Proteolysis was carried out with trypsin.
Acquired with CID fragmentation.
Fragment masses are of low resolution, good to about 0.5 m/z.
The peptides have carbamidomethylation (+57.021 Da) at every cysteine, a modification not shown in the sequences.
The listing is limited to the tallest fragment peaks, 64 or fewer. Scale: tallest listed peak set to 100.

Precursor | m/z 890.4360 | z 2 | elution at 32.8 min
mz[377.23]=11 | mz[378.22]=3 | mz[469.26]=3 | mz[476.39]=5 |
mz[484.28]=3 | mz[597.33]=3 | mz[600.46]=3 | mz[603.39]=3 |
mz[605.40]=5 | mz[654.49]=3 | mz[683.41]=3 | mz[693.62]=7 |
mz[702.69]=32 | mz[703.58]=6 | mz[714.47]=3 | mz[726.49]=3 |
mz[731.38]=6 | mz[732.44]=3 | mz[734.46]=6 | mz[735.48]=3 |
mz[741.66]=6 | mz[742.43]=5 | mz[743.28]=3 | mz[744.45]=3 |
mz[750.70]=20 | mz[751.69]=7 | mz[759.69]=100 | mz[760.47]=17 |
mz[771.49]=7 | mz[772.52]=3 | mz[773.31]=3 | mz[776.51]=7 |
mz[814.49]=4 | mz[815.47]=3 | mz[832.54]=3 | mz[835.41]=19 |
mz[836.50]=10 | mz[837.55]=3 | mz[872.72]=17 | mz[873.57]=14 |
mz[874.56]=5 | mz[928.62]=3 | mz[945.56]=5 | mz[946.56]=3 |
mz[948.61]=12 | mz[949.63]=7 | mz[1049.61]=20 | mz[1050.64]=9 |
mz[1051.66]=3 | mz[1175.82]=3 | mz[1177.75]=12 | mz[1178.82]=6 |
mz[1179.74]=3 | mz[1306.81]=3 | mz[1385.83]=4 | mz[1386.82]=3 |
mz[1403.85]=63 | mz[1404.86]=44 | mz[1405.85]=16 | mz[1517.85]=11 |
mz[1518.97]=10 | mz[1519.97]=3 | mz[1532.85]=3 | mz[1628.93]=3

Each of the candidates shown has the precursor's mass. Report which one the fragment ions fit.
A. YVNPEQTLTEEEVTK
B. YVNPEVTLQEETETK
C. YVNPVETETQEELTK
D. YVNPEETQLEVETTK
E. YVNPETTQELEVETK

A fits best. b and y ions matched to peaks: 19 for A, 9 for B, 7 for C, 10 for D and 12 for E.

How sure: near certain
Explained peaks: y4 = 476.39, y5 +E = 605.40, y6 +E = 734.46, y7 +T = 835.41, y8 +L = 948.61, y9 +T = 1049.61, y10 +Q = 1177.75, y11 +E = 1306.81, y12 +P = 1403.85, y12++ = 702.69, y13 +N = 1517.85, y13++ = 759.69, b3 +YVN = 377.23, b5 +PE = 603.39, b6 +Q = 731.38, b7 +T = 832.54, b8 +L = 945.56, b13 = 1532.85, y12-H2O = 1385.83, y13-H2O++ = 750.70, b6-NH3 = 714.47, b7-H2O = 814.49, b8-NH3 = 928.62, b3 M+1 = 378.22, b6 M+1 = 732.44, y6 M+1 = 735.48, y7 M+1 = 836.50, b8 M+1 = 946.56, y8 M+1 = 949.63, y9 M+1 = 1050.64, y10 M+1 = 1178.82, y12 M+1 = 1404.86, y13 M+1 = 1518.97